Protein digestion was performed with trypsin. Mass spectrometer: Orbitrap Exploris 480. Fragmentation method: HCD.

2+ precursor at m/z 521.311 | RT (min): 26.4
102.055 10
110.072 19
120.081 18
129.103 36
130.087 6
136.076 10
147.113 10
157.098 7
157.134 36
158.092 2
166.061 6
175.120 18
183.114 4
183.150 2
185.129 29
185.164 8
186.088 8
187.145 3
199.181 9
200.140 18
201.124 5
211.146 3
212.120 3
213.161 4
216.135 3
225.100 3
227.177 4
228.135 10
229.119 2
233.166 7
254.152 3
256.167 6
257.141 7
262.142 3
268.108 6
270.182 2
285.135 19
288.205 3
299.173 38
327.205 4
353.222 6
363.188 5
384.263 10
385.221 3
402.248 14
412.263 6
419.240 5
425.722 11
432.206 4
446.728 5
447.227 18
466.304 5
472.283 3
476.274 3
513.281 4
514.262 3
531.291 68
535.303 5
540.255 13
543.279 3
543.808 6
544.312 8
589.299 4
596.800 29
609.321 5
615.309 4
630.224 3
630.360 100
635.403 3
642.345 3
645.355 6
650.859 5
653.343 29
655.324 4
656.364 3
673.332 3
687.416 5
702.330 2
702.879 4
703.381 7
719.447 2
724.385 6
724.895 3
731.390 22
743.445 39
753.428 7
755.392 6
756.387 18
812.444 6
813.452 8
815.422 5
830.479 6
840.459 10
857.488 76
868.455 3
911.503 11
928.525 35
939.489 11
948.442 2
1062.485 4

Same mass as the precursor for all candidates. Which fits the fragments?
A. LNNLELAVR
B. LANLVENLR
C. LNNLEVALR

B

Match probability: 99%
Ions assigned: imm(E) (102.055); a2 (157.134); y1-NH3 (158.092); y1 (175.120); b2 (185.129); internal-LV-CO (185.164); internal-AN (186.088); internal-NL-CO (200.140); internal-VE-CO (201.124); internal-LV (213.161); internal-NL (228.135); internal-VE (229.119); y4-H2O 2+ (257.141); y2 (288.205); b3 (299.173); internal-NLV (327.205); y3-NH3 (385.221); y3 (402.248); y4-H2O (513.281); y4-NH3 (514.262); y4 (531.291); y5 (630.360); y6 (743.445); y7-NH3 (840.459); y7 (857.488); y8-NH3 (911.503); y8 (928.525)